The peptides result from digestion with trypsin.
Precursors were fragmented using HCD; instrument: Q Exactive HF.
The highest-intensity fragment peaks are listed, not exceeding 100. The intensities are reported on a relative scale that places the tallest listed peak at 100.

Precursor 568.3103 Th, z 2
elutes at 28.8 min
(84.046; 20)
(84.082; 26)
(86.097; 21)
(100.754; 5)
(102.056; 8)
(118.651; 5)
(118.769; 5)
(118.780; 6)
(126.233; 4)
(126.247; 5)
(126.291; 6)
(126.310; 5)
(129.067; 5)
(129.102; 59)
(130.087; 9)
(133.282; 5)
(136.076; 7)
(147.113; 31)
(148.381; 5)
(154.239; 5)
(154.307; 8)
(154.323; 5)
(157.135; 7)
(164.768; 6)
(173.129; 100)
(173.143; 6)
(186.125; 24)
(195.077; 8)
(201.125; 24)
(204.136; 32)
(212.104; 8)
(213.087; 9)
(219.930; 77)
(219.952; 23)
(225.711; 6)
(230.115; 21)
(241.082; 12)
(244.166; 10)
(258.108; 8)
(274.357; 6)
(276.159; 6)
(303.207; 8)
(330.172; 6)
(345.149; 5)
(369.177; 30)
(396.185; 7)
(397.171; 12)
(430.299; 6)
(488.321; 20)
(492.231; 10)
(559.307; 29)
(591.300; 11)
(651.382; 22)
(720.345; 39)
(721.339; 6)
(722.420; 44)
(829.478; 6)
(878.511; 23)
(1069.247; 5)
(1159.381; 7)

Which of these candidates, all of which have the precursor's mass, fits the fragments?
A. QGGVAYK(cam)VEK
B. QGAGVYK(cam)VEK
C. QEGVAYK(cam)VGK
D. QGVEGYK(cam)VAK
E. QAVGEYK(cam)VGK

Option C. How many b and y ions match? 2 for A, 2 for B, 8 for C, 2 for D and 5 for E.

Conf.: 90%
Peak annotations: immonium E-H2O = 84.046; immonium K-NH3 = 84.082; immonium E = 102.056; y1-H2O = 129.102; y1-NH3 = 130.087; immonium Y = 136.076; y1 = 147.113; y2-H2O = 186.125; y2 = 204.136; a2 = 230.115; b2-NH3 = 241.082; b2 = 258.108; y3 = 303.207; b4-H2O = 396.185; b4-NH3 = 397.171; y4 = 488.321; parent-H2O^2 = 559.307; y5 = 651.382; y6 = 722.420; y8 = 878.511